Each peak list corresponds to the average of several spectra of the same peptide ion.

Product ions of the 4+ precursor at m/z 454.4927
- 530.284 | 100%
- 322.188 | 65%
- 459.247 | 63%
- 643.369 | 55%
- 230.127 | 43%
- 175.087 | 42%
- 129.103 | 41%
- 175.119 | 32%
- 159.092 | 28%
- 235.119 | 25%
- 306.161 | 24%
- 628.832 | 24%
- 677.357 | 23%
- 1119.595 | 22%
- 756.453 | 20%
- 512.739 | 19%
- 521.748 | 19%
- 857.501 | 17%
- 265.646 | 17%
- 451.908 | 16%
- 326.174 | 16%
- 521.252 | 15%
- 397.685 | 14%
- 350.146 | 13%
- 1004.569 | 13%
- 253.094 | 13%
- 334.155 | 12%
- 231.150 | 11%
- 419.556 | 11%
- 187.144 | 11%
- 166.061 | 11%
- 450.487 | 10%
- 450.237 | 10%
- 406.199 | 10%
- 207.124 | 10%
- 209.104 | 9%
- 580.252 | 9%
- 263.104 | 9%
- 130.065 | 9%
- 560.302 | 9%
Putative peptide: KFWPHDFTLLAHFR (prob. 99%)
Formula: C90H123N23O18
Explained intensity: 82%
Protein match: Putative glucose-6-phosphate 1-epimerase (yeaD, P39173)
Residues: 129-142
Taxon: Escherichia coli
Residues the ladder does not order: K1-W3
Assignments: y1+ at 175.119 | y2+ at 322.188 | y3+ at 459.247 | y3++ at 230.127 | y4+ at 530.284 | y4++ at 265.646 | y5+ at 643.369 | y6+ at 756.453 | y7+ at 857.501 | y8+ at 1004.569 | y9+ at 1119.595 | y9++ at 560.302 | y10++ at 628.832 | y10+++ at 419.556 | y11++ at 677.357 | y11+++ at 451.908 | b6++ at 406.199 | b6-NH3++ at 397.685 | b8-H2O++ at 521.252 | b8-NH3++ at 521.748 | p-NH3++++ at 450.237 | int. PH-CO at 207.124 | int. AH at 209.104 | int. PH at 235.119 | int. HD at 253.094 | int. DF at 263.104 | int. FW-CO at 306.161 | int. FW at 334.155 | int. PHD at 350.146 | immonium W at 159.092 | p-NH3++++ isotope at 450.487

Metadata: Sample origin: Escherichia coli. Ion dissociation was performed by HCD.